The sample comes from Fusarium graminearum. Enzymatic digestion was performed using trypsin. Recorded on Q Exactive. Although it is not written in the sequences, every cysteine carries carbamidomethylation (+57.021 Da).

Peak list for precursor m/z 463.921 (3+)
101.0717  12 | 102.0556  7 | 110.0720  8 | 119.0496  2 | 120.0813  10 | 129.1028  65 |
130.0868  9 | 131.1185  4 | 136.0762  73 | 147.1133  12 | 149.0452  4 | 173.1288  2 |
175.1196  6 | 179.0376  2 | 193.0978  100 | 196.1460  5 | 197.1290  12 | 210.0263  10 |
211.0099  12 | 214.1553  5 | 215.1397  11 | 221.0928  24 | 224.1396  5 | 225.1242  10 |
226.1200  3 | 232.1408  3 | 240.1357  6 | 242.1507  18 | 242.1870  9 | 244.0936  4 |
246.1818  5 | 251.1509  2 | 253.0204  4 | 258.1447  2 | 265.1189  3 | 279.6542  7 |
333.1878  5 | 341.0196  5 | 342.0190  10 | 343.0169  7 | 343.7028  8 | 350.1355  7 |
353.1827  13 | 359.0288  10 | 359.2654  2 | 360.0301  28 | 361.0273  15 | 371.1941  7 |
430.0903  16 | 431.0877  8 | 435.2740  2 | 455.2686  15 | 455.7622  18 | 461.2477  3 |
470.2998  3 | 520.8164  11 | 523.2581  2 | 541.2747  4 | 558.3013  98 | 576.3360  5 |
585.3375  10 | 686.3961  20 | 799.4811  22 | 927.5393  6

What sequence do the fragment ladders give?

Precursor record: m/z 463.921 | charge 3+ | neutral mass 1388.741 Da.

y series, read from the C-terminus, starting from water plus a proton (19.018):
y1 175.1196: +156.1018 = R
y2 232.1408: +57.0212 = G
y3 333.1878: +101.0470 = T
y4 461.2477: +128.0599 = Q
y5 558.3013: +97.0536 = P
y6 686.3961: +128.0948 = K
y7 799.4811: +113.0850 = L/I
y8 927.5393: +128.0582 = Q
MH+ - last y ion: 462.21 = a gap (residues unknown)

b ladder from the N-terminus, baseline proton = 1.007:
b2 221.0928: +220.0855 = perhaps G + Y (order unknown)
b3 350.1355: +129.0427 = E

Given the precursor mass, the b ion at 350.1355 and the y ion at 927.5393 break bonds that are 113.08 apart: L/I

These singly charged ions give only part of the sequence: <gap 220.0855>ELQLKPQTGR. Read L as L or I.

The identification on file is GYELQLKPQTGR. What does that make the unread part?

220.0855 = GY (calculated 220.085)
The whole peptide comes to 1388.741 Da, against 1388.741 measured.

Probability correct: 99%
Peak identities:
175.1196 y1
232.1408 y2
333.1878 y3
461.2477 y4
558.3013 y5
279.6542 y5++
686.3961 y6
343.7028 y6++
799.4811 y7
927.5393 y8
520.8164 y9++
585.3375 y10++
221.0928 b2
350.1355 b3
541.2747 y5-NH3
455.2686 y8-H2O++
455.7622 y8-NH3++
576.3360 y10-H2O++
193.0978 a2
214.1553 int LQ-CO
226.1200 int PQ
242.1507 int LQ
242.1870 int LK
353.1827 int ELQ-H2O
371.1941 int ELQ
101.0717 imm. Q
102.0556 imm. E
136.0762 imm. Y